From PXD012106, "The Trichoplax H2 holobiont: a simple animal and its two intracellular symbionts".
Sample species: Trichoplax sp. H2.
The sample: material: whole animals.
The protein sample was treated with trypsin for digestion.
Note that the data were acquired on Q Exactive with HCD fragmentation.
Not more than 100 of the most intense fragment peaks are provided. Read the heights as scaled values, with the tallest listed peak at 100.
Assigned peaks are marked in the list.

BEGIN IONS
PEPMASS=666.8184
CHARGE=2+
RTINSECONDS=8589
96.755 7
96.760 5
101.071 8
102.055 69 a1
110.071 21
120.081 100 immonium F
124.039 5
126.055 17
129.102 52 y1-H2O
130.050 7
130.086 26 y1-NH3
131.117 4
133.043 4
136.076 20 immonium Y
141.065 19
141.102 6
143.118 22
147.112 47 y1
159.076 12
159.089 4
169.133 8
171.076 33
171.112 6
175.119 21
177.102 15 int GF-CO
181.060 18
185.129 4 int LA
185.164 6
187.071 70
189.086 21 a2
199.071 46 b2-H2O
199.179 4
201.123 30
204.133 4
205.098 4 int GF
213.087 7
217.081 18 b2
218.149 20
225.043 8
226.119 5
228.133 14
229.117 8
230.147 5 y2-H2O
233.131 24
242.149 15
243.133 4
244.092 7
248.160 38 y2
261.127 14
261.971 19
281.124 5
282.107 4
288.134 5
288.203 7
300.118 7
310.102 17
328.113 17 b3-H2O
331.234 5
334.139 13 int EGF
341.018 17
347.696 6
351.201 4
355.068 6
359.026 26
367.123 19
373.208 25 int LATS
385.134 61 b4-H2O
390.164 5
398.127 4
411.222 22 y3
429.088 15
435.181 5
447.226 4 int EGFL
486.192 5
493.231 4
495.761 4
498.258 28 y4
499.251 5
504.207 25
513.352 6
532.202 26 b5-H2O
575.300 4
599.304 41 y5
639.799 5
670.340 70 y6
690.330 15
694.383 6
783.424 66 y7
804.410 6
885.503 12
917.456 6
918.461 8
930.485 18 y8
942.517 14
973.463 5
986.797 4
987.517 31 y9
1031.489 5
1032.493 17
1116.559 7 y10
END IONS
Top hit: ESEGFLATSYTK, confident, 99%
Mods: none | Chemical formula: C59H89N13O22 | Mass error: -1.7 ppm | Backbone bonds with an ion: 10 of 11 | From protein: Retinol dehydrogenase 13 (TRIADDRAFT_26230, B3RZ14) | Location: 243-254 | Residues the ladder does not order: E1-S2
Another precursor seems to contribute: ADINNIDDEIAK/2 at m/z 665.83, with 187.07 is b2 | 218.15 is y2 | 331.23 is y3 | 575.30 is y5 | 690.33 is y6 | 917.46 is y8